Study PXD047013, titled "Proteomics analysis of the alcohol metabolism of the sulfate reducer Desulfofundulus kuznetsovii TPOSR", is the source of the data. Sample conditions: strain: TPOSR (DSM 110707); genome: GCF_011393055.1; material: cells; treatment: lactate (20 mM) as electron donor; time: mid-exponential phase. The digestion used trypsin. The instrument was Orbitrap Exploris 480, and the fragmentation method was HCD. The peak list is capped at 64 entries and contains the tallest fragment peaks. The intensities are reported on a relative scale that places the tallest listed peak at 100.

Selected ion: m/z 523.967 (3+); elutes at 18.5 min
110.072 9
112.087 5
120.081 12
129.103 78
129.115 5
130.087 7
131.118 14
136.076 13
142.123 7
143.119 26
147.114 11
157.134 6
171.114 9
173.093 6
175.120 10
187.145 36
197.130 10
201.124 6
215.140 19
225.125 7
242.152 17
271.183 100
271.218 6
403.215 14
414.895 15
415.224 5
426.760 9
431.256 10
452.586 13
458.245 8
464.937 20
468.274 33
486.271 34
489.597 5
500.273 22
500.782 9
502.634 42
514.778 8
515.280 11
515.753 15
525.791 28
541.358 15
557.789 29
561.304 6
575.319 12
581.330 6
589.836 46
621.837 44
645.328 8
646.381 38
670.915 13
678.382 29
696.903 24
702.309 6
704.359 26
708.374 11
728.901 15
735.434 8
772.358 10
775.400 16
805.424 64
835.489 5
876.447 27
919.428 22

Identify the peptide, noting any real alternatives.
ITIKDM[Oxidation]PVDLRPR (confidence 0.99)

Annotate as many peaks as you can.
271.18: y4++, 589.84: y10-CH4SO++, 621.84: y10++, 502.63: precursor-CH4SO+++, 646.38: y11-CH4SO++, 187.15: a2, 468.27: y8-CH4SO++, 678.38: y11++, 557.79: y9++, 525.79: y9-CH4SO++, 696.90: y12-CH4SO++, 500.27: y8++, 215.14: b2, 728.90: y12++, 414.90: y10+++, 541.36: y4, 452.59: y11+++, 175.12: y1, 197.13: b2-H2O, 426.76: y7++, 835.49: y7-NH3, 112.09: imm(R-NH3), 129.12: imm(R)
Further peaks fit a co-eluting peptide: IQPFGNGSVK [z=2] - 147.11: y1, 242.15: b2, 486.27: b4, 561.30: y6, 708.37: y7, 805.42: y8